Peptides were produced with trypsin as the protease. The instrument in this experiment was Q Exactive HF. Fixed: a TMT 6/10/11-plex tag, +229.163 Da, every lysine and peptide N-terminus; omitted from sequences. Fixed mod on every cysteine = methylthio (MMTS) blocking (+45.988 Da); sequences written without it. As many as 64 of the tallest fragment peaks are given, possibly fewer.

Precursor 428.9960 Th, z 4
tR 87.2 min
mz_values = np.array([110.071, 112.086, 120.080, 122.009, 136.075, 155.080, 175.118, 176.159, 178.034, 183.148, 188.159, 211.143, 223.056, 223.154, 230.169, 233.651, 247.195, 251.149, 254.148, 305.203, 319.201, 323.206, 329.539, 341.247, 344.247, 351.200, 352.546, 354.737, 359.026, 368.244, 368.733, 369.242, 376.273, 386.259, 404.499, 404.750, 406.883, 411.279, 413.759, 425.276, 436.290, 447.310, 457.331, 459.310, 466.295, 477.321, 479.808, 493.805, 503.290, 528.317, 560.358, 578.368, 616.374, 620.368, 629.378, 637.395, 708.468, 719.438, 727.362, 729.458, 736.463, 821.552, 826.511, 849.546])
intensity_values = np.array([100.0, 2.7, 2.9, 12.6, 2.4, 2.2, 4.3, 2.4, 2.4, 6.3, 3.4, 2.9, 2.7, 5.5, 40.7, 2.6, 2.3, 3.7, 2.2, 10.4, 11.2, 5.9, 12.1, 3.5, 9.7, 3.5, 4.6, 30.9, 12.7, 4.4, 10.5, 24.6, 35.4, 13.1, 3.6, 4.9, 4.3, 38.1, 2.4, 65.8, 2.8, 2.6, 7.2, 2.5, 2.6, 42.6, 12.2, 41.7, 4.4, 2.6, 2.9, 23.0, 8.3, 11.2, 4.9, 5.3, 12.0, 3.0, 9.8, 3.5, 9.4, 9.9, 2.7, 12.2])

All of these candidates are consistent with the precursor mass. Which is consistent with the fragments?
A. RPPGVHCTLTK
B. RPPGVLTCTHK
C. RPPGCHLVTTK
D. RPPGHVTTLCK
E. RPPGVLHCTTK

Answer: E
Matches (b and y ions) = 6 for A, 7 for B, 5 for C, 3 for D and 12 for E.

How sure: 99%
Ions assigned:
| m/z | ion |
|---|---|
| 376.27 | y1 |
| 477.32 | y2 |
| 578.37 | y3 |
| 727.36 | y4 |
| 637.40 | b4 |
| 319.20 | b4^2 |
| 736.46 | b5 |
| 368.73 | b5^2 |
| 849.55 | b6 |
| 425.28 | b6^2 |
| 493.81 | b7^2 |
| 329.54 | b7^3 |
| 459.31 | y2-H2O |
| 560.36 | y3-H2O |
| 466.30 | b2-NH3 |
| 233.65 | b2-NH3^2 |
| 620.37 | b4-NH3 |
| 719.44 | b5-NH3 |
| 708.47 | a5 |
| 821.55 | a6 |
| 155.08 | PG internal |
| 223.15 | LH-CO internal |
| 251.15 | LH internal |
| 254.15 | PGV internal |
| 351.20 | PPGV internal |
| 110.07 | immonium H |
| 112.09 | immonium R-NH3 |
| 230.17 | intact tag |